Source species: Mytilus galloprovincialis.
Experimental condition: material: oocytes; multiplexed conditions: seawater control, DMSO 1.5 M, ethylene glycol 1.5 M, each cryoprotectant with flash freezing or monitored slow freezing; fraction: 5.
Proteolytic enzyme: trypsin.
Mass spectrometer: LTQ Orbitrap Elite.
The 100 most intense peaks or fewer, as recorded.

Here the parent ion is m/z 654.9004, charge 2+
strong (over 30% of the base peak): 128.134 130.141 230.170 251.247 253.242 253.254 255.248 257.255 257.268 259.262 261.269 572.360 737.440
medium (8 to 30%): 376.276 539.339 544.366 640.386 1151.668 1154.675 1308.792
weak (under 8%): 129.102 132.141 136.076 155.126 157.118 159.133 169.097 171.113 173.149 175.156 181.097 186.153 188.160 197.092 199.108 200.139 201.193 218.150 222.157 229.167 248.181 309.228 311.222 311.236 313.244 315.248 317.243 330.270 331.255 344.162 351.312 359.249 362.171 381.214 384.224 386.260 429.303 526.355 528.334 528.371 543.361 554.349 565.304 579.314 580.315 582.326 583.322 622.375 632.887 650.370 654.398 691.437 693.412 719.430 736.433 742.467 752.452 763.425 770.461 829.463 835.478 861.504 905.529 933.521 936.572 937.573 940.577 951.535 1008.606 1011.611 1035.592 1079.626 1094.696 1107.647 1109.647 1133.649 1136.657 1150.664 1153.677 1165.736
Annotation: 376.276 [y1], 539.339 [y2], 640.386 [y3], 737.440 [y4], 1094.696 [y5], 1165.736 [y6], 572.360 [b3], 770.461 [b5], 933.521 [b6], 359.249 [y1-NH3], 622.375 [y3-H2O], 719.430 [y4-H2O], 197.092 [b2-H2O], 554.349 [b3-H2O], 752.452 [b5-H2O], 544.366 [a3], 742.467 [a5], 905.529 [a6], 1308.792 [p], 136.076 [imm. Y], 230.170 [tag ion], 128.134 [reporter ion], 130.141 [reporter ion]
Match: [+42.0106]-TAK[+229.1629]PTYK[+229.1629]
Conf.: 0.99
Mods: acetylation on the N-terminus, a TMT 6/10/11-plex tag on K3 and a TMT 6/10/11-plex tag on K7
Elemental formula: C55[13C]8H103N11[15N]2O16
Calculated monoisotopic mass: 1307.7855 Da
Precursor error: +0.6 ppm
Share of listed intensity explained: 33%
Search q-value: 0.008
Protein's organism: Mytilus galloprovincialis